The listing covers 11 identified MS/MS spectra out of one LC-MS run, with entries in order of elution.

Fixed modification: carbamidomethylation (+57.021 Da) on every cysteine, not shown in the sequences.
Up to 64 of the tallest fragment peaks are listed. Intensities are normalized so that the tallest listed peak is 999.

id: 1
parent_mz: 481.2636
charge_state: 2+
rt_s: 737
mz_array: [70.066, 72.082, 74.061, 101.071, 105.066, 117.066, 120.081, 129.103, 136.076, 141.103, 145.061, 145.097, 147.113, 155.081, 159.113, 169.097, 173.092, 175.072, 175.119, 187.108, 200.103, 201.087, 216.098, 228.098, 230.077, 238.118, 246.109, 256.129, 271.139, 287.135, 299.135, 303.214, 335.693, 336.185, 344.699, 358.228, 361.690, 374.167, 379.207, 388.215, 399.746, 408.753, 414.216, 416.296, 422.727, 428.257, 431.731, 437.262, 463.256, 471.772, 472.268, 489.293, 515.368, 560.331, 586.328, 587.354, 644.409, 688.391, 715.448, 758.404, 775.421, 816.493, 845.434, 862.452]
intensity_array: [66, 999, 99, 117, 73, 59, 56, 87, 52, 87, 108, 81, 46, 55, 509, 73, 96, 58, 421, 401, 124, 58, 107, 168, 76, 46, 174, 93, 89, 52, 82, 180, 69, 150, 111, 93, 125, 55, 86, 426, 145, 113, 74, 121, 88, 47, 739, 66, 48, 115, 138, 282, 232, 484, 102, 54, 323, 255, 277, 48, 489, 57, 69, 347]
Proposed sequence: VSSQAWKR
Confidence: firm
Formula: C42H68N14O12 | Protein: Type I-E CRISPR-associated protein Cas7/Cse4/CasC (FRAAL0455, Q0RTG8) | Location: 39-46
Peak assignments:
Imm-V 72.08
Imm-Q 101.07
a2 159.11
b2-H2O 169.10
SS internal 175.07
y1 175.12
b2 187.11
QA internal 200.10
SQ internal 216.10
b3-H2O 256.13
SQA internal 287.14
y2 303.21
y5-NH3 2+ 336.19
y5 2+ 344.70
SSQA internal 374.17
y6-H2O 2+ 379.21
y6 2+ 388.22
y7-H2O 2+ 422.73
y7 2+ 431.73
y3 489.29
y4 560.33
y5 688.39
y6 775.42
y7-NH3 845.43
y7 862.45
Probably co-isolated: SGTAEVLRK [z=2] - b2 145.06, y1 147.11, b3 246.11, y3 416.30, y4 515.37, y5 644.41, y6 715.45, y7 816.49

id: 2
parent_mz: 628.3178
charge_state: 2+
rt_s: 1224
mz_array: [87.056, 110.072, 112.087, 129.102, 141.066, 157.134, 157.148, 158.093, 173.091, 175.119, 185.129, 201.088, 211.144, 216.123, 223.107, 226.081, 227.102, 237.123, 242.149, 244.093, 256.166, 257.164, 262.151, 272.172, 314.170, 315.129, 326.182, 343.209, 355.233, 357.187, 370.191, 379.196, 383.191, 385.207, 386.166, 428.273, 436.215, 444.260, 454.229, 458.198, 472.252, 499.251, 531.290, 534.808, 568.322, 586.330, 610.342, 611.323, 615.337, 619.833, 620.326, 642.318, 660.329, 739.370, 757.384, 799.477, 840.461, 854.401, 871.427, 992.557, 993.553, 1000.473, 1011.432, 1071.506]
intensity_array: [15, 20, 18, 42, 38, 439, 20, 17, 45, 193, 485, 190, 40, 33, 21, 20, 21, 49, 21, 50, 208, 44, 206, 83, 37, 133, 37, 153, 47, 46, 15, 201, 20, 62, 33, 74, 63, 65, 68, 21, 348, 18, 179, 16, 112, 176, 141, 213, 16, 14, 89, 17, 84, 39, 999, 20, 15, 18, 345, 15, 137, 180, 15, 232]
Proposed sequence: ALAENPESTPAR
Confidence: firm
Formula: C52H86N16O20 | Protein: Transcriptional regulator (FRAAL0198, Q0RU68) | Location: 426-437
Peak assignments:
Imm-N 87.06
Imm-R-NH3 112.09
a2 157.13
y1-NH3 158.09
AE-CO internal 173.09
y1 175.12
b2 185.13
AE internal 201.09
EN-H2O internal 226.08
PE internal 227.10
EN internal 244.09
b3 256.17
LAE internal 314.17
AEN internal 315.13
y3-NH3 326.18
y3 343.21
y7-H2O 2+ 370.19
y7 2+ 379.20
b4 385.21
y8 2+ 436.22
y4 444.26
b5 499.25
y5 531.29
y6-H2O 642.32
y6 660.33
y7-H2O 739.37
y7 757.38
y8-NH3 854.40
y8 871.43
y9 1000.47
y10 1071.51

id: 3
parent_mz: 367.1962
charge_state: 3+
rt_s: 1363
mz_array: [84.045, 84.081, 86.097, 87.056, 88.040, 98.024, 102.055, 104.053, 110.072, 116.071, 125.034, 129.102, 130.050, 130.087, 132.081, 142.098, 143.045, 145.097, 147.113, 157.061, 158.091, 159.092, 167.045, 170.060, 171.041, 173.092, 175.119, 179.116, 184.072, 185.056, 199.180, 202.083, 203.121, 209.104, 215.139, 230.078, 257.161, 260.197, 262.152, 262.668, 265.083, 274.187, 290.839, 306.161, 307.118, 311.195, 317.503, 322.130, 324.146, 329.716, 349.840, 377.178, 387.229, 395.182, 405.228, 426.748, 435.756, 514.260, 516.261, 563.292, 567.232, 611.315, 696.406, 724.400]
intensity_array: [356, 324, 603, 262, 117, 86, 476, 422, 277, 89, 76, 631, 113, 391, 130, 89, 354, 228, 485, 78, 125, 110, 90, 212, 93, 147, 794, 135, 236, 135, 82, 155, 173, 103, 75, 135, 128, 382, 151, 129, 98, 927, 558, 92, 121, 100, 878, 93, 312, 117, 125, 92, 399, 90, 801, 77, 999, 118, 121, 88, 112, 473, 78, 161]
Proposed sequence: NDPDRLELK
Confidence: firm
Formula: C46H78N14O17 | Protein: Large ribosomal subunit protein bL33 (rpmG, Q0RRU1) | Location: 30-38
Peak assignments:
Imm-E-H2O 84.05
Imm-K-NH3 84.08
Imm-L/I 86.10
a1 87.06
Imm-D 88.04
Imm-E 102.06
y1-H2O 129.10
y1-NH3 130.09
y1 147.11
a2 202.08
b2 230.08
y2 260.20
y7 3+ 290.84
y5 2+ 329.72
y6 2+ 387.23
y7-H2O 2+ 426.75
y7 2+ 435.76
DRLE internal 514.26
PDRLE internal 611.32
PDRLEL internal 724.40

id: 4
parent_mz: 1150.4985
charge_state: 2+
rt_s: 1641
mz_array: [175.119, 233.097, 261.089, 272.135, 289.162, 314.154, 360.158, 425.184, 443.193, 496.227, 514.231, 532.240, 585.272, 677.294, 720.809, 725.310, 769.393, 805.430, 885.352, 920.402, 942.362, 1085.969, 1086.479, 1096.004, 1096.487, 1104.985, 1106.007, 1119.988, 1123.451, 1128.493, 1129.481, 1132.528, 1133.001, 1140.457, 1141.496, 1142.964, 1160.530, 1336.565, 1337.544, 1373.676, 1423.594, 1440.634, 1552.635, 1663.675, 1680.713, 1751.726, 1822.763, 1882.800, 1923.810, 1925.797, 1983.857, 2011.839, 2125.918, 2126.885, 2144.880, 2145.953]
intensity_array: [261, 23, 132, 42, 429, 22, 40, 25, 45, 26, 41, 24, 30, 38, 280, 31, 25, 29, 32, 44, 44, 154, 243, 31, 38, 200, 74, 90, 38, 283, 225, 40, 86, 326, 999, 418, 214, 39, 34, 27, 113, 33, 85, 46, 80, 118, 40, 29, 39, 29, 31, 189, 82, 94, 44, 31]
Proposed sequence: EMVTAAQESGRPTGCCFENR
Confidence: firm
Formula: C91H146N30O34S3 | Protein: Myo-inositol 2-dehydrogenase (FRAAL3556, Q0RJW1) | Location: 106-125
Peak assignments:
y1 175.12
a2 233.10
b2 261.09
y2-NH3 272.14
y2 289.16
b3 360.16
b4-H2O 443.19
b5-H2O 514.23
b5 532.24
b6-H2O 585.27
y11 2+ 677.29
y12 2+ 720.81
y5 725.31
y16 2+ 920.40
y7 942.36
y19 2+ 1085.97
y19 2+ iso1 1086.48
y9-NH3 1123.45
y9 1140.46
precursor-H2O 2+ 1141.50
b11 1160.53
y11-NH3 1336.57
y12-NH3 1423.59
y12 1440.63
y13-NH3 1552.64
y14-NH3 1680.71
y15-NH3 1751.73
y16-NH3 1822.76
b17 1882.80
y17-NH3 1923.81
b18 2011.84

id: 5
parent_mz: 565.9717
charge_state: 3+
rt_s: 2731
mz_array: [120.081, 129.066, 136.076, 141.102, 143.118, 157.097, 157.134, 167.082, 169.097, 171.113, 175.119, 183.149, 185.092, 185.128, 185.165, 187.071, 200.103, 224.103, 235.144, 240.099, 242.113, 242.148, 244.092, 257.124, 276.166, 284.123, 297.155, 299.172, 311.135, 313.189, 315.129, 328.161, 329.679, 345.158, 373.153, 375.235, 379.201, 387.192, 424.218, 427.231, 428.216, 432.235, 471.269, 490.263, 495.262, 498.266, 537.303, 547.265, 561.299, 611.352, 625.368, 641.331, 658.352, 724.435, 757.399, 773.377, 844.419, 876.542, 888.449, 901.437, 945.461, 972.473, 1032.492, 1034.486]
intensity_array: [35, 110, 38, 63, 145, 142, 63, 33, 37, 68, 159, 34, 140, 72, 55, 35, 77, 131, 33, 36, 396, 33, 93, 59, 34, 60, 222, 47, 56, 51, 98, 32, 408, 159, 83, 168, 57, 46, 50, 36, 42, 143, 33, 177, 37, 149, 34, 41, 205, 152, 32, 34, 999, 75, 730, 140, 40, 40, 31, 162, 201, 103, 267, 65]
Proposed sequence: AVQQALLAGADPADVTR
Confidence: firm
Formula: C72H122N22O25 | Protein: Carbamoyl phosphate synthase large chain (carB, Q0RF81) | Location: 434-450
Peak assignments:
AG internal 129.07
PA-CO internal 141.10
a2 143.12
AL-CO internal 157.13
PA internal 169.10
b2 171.11
y1 175.12
AL internal 185.13
AD internal 187.07
QA internal 200.10
LAG internal 242.15
GAD internal 244.09
QQ internal 257.12
y2 276.17
ADP internal 284.12
b3 299.17
QAL internal 313.19
AGAD internal 315.13
QQA internal 328.16
y6 2+ 329.68
y3 375.24
y7 2+ 387.19
b4 427.23
y4 490.26
b5 498.27
y5 561.30
b6 611.35
y6-NH3 641.33
y6 658.35
b7 724.44
y7 773.38
y8 844.42
y9 901.44
y10 972.47

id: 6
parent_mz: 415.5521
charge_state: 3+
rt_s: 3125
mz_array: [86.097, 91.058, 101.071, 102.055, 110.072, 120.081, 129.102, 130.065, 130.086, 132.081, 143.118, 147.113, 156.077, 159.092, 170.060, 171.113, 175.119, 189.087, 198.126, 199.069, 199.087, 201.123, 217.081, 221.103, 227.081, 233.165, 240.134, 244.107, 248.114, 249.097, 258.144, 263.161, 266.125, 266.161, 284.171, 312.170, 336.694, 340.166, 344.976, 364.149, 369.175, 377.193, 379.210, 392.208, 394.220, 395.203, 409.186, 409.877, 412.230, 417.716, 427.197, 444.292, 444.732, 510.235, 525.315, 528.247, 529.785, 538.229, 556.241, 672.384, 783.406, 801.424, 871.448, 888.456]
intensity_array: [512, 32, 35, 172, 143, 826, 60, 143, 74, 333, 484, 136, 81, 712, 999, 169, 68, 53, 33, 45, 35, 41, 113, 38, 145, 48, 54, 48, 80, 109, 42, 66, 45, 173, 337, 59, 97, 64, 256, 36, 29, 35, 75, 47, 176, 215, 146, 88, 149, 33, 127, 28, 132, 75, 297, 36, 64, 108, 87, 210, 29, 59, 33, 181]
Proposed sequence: WGLSEFLQHK
Confidence: firm
Formula: C59H85N15O15 | Protein: Aldehyde dehydrogenase (FRAAL4196, Q0RI34) | Location: 471-480
Peak assignments:
Imm-L/I 86.10
Imm-Q 101.07
Imm-E 102.06
Imm-H 110.07
Imm-F 120.08
y1-H2O 129.10
y1-NH3 130.09
GL-CO internal 143.12
y1 147.11
Imm-W 159.09
GL internal 171.11
SE-CO internal 189.09
SE-H2O internal 199.07
LS internal 201.12
SE internal 217.08
GLS-H2O internal 240.13
b2 244.11
GLS internal 258.14
y4 2+ 263.16
QH internal 266.13
y2-H2O 266.16
y2 284.17
y5 2+ 336.69
SEF internal 364.15
LQH internal 379.21
y6-H2O 2+ 392.21
y3-H2O 394.22
y3-NH3 395.20
precursor-NH3 3+ 409.88
y3 412.23
y7 2+ 444.73
y4 525.32
y9 2+ 529.79
y5 672.38
y6 801.42
y7 888.46

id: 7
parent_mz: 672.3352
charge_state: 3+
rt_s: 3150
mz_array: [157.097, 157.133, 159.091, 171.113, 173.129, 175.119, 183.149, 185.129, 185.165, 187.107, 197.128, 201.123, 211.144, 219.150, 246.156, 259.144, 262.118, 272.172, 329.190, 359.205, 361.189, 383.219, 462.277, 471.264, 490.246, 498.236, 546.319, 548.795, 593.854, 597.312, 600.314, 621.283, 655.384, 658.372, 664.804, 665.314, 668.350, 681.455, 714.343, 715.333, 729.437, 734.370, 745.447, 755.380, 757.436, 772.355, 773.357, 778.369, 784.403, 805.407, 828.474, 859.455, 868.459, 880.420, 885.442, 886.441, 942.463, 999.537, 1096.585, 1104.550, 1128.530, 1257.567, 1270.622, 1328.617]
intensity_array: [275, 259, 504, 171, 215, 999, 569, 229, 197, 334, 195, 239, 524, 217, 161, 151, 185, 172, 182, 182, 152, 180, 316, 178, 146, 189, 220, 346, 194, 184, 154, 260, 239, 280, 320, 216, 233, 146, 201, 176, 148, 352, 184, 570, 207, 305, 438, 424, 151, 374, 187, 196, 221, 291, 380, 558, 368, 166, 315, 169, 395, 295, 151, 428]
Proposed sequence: VGVGFGAVAEGEHALMMSPR
Confidence: firm
Formula: C87H139N25O26S2 | Protein: Endopeptidase IV (Protease IV, signal peptide peptidase) (sppA, Q0RCG7) | Location: 546-565
Peak assignments:
b2 157.10
y1 175.12
GFG internal 262.12
y2 272.17
y3 359.21
GVGF internal 361.19
y4 490.25
y5 621.28
y12 2+ 664.80
y13 2+ 714.34
y6 734.37
y15 2+ 778.37
y7 805.41
y17 2+ 880.42
y8 942.46
y10 1128.53
y11 1257.57
y12 1328.62

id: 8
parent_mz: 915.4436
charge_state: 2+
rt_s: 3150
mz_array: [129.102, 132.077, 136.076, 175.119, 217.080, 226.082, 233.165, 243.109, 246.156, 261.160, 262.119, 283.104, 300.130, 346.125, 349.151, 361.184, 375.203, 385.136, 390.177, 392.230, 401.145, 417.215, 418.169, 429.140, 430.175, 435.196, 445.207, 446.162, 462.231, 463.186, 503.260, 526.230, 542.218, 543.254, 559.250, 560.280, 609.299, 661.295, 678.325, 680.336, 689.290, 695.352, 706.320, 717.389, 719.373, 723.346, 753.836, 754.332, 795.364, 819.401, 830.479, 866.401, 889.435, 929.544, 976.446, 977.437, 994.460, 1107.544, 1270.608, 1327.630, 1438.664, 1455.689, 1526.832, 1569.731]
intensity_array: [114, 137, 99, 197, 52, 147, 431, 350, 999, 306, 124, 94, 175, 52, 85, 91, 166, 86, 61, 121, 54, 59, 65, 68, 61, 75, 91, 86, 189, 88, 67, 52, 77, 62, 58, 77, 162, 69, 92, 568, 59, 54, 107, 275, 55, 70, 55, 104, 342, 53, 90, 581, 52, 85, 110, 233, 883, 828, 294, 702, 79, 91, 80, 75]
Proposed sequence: LFNQGYIQADAFTDAR
Confidence: firm
Formula: C82H120N22O26 | Protein: Leucine--tRNA ligase (leuS, Q0RCJ1) | Location: 793-808
Peak assignments:
Imm-Y 136.08
y1 175.12
TD internal 217.08
a2 233.17
NQ internal 243.11
y2 246.16
b2 261.16
FN internal 262.12
NQG internal 300.13
QGY internal 349.15
y3 361.18
b3 375.20
FNQ internal 390.18
y4-NH3 445.21
y4 462.23
b4 503.26
b5-NH3 543.25
b5 560.28
y5 609.30
y6 680.34
a6 695.35
b6-NH3 706.32
b6 723.35
y7 795.36
b7-NH3 819.40
y8 866.40
y9-H2O 976.45
y9-NH3 977.44
y9 994.46
y10 1107.54
y11 1270.61
y12 1327.63
y13-NH3 1438.66
y13 1455.69
y14 1569.73

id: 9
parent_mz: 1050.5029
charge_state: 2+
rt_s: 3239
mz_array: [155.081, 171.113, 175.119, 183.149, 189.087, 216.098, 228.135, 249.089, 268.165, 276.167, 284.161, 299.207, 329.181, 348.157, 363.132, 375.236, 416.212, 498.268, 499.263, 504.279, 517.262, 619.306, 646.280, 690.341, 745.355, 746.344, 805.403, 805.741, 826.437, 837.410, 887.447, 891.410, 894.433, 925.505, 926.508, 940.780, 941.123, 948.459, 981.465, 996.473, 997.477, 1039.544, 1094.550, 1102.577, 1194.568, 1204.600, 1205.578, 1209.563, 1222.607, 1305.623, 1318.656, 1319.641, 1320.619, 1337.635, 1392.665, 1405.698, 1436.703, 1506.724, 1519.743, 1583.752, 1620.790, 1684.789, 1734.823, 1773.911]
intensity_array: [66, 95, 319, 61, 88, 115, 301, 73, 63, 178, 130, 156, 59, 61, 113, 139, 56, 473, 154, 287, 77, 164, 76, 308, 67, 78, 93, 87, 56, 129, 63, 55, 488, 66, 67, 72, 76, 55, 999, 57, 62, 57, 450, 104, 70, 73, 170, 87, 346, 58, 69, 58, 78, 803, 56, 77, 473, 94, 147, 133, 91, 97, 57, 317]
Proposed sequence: STINTM[Oxidation]VDQLSGFADEVTR
Confidence: firm
Formula: C87H142N24O34S | Protein: Circadian input-output histidine kinase CikA (FRAAL6455, Q0RBV2)
Peak assignments:
y1 175.12
b2 189.09
NT internal 216.10
IN internal 228.14
TM[Oxidation] internal 249.09
y2 276.17
b3-H2O 284.16
TIN internal 329.18
TM[Oxidation]V internal 348.16
NTM[Oxidation] internal 363.13
y3 375.24
b4 416.21
y4 504.28
b5 517.26
y5 619.31
y6 690.34
b7-H2O 745.36
b7-NH3 746.34
y7 837.41
y16-NH3 2+ 891.41
y8 894.43
y9 981.47
y10 1094.55
y11-H2O 1204.60
y11-NH3 1205.58
y11 1222.61
y12-NH3 1320.62
y12 1337.64
y13 1436.70
y14-CH4SO 1519.74
y14 1583.75
y15-CH4SO 1620.79
y15 1684.79
y16-CH4SO 1734.82

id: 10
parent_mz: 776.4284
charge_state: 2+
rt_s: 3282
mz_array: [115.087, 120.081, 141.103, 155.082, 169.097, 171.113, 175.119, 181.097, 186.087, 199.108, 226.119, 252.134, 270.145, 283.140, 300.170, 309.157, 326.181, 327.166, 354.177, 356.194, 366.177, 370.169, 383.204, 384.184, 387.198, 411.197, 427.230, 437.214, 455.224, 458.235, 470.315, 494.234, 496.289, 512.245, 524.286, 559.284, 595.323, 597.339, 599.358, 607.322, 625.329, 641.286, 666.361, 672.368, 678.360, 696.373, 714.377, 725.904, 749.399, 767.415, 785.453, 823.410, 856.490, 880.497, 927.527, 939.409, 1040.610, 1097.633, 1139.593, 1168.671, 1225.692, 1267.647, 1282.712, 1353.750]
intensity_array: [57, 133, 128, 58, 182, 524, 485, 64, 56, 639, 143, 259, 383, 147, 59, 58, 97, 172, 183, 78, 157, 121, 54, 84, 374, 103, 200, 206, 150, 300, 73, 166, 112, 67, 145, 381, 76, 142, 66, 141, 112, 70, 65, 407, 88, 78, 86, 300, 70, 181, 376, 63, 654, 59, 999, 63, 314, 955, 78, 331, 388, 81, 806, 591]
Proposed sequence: TPAGGAGLAALLTAPDR
Confidence: firm
Formula: C67H114N20O22 | Protein: Trehalose 6-phosphate phosphatase (otsB, Q0RB68) | Location: 14-30
Peak assignments:
PA-CO internal 141.10
PA internal 169.10
a2 171.11
y1 175.12
b2-H2O 181.10
AGG internal 186.09
b2 199.11
PAG internal 226.12
b3-H2O 252.13
b3 270.15
PAGG internal 283.14
b4-H2O 309.16
b4 327.17
PAGGA internal 354.18
a5 356.19
b5-H2O 366.18
y3-NH3 370.17
b5 384.18
y3 387.20
PAGGAG internal 411.20
a6 427.23
b6-H2O 437.21
b6 455.22
y4 458.24
b7-H2O 494.23
b7 512.25
y5 559.28
a8 597.34
b8-H2O 607.32
b8 625.33
y6 672.37
b9-H2O 678.36
b9 696.37
y16 2+ 725.90
b10-H2O 749.40
y7 785.45
y8 856.49
b11 880.50
y9 927.53
y10 1040.61
y11 1097.63
y12 1168.67
y13 1225.69
y14 1282.71
y15 1353.75

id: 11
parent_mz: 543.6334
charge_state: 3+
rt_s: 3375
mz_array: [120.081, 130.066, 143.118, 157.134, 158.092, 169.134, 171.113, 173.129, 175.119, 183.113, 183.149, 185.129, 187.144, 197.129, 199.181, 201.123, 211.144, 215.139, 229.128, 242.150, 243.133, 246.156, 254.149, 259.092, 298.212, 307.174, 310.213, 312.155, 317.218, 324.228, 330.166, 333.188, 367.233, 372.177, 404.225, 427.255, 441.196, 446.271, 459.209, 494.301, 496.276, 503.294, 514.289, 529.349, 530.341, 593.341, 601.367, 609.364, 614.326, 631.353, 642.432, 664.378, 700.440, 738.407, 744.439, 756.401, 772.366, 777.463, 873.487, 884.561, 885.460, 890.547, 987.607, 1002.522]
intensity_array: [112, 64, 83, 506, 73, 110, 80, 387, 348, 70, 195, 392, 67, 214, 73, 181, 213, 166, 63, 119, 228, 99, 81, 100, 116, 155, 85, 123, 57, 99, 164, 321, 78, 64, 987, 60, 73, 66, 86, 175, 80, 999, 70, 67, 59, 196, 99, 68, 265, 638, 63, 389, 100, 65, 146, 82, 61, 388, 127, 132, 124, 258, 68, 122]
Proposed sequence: ALLESLEELQVASAR
Confidence: firm
Formula: C70H121N19O25 | Protein: RNA polymerase sigma factor 70 region 4 type 2 domain-containing protein (FRAAL0117, Q0RUE3) | Location: 27-41
Peak assignments:
VA-CO internal 143.12
a2 157.13
y1-NH3 158.09
VA internal 171.11
SL-CO internal 173.13
y1 175.12
SL-H2O internal 183.11
b2 185.13
SL internal 201.12
LE-CO internal 215.14
y2-NH3 229.13
LQ internal 242.15
LE internal 243.13
y2 246.16
EE internal 259.09
b3 298.21
y6-H2O 2+ 307.17
LES-H2O internal 312.16
LES internal 330.17
y3 333.19
LEE internal 372.18
y4 404.23
b4 427.26
ESLE internal 459.21
b5-H2O 496.28
y5 503.29
b5 514.29
b6-H2O 609.36
y6-NH3 614.33
y6 631.35
b7-H2O 738.41
y7 744.44
y8 873.49
b8 885.46
y9 1002.52

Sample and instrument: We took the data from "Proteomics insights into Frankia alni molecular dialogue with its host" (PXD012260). Species of origin: Frankia alni ACN14a. Recorded for this sample: strain: ACN14a. The peptides result from digestion with trypsin. Data were collected on Q Exactive.